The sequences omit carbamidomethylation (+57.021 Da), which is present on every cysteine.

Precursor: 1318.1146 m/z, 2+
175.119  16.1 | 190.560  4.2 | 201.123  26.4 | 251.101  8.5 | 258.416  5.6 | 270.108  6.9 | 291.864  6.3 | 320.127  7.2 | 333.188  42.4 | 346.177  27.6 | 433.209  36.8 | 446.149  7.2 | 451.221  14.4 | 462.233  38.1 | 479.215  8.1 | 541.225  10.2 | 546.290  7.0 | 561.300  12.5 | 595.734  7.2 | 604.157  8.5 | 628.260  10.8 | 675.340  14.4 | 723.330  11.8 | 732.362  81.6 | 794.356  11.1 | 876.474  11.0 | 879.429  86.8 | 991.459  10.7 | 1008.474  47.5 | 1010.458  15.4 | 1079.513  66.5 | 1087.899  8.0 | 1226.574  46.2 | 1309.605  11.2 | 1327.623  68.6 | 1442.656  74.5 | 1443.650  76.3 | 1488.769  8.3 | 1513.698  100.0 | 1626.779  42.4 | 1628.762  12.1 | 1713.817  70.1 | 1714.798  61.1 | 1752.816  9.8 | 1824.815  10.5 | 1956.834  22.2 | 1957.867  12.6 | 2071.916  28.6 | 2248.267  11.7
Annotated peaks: y1 +R (175.119); y3 +SA (333.188); y4 +E (462.233); y5 +V (561.300); y6 +N (675.340); y7 +G (732.362); y8 +F (879.429); y9 +E (1008.474); y10 +A (1079.513); y11 +F (1226.574); y12 +T (1327.623); y13 +D (1442.656); y14 +A (1513.698); y15 +L (1626.779); y16 +S (1713.817); y19 +DDQ (2071.916); b2 +LS (201.123); b4 +YS (451.221); b7 +LDD (794.356); y9-NH3 (991.459); y17-NH3 (1824.815); b3-H2O (346.177); b4-H2O (433.209); b5-H2O (546.290); precursor-NH3++ (1309.605); internal SY (251.101); internal DDQS (446.149); internal YSLD (479.215); y13 13C (1443.650)
Proposed peptides: {"LSYSLDDQSLADTFAEFGNVESAR": "99%"}
Chemical formula: C114H171N29O43
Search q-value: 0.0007
Protein match: RNA-binding protein (B9G79_11775, A0A1Z3N9T6)
Residues: 10-33
Protein's organism: Bdellovibrio bacteriovorus
Neutral mass: 2634.215 Da
Cleavage: one end was not made by the enzyme

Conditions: Experimental condition: organism: Bdellovibrio bacteriovorus; material: cells; extract: whole cell extract; method: Q Exactive, HCD, 120 min gradient. Digestion protease: trypsin. The data were collected using HCD fragmentation.